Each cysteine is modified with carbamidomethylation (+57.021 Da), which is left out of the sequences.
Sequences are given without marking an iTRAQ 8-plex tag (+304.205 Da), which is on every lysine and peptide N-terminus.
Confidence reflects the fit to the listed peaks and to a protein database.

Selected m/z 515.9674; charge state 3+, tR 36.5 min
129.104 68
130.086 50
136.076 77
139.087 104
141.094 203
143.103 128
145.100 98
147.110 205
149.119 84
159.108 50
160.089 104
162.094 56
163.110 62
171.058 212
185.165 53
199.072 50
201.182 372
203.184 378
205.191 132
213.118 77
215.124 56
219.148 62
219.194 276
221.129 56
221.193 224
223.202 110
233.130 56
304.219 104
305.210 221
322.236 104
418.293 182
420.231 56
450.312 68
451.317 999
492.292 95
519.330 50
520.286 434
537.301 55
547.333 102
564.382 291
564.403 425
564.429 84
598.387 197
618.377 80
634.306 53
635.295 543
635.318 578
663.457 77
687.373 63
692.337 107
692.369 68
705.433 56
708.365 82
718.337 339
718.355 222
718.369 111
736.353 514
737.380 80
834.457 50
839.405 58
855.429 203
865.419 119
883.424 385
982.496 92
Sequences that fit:
#1 VGDCVFIK 85%
Modified residues: only the fixed ones | Formula: C56[13C]14H116N16[15N]2O18S | Theoretical neutral mass: 1544.8846 Da | Mass error: -2.7 ppm | Intensity explained: 22% | From protein: Protein polybromo-1 (Pbrm1, Q8BSQ9) | Precursor neutral mass: 1544.880 Da
Fragment assignments:
mz,ion
451.317,y1
736.353,b4
564.403,y2
718.355,b4-H2O
982.496,b6
708.365,a4

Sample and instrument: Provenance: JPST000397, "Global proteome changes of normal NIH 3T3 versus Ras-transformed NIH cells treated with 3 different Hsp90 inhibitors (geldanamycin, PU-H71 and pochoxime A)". This one is from Mus musculus. For digestion, trypsin was used. Instrument of acquisition: TripleTOF 5600.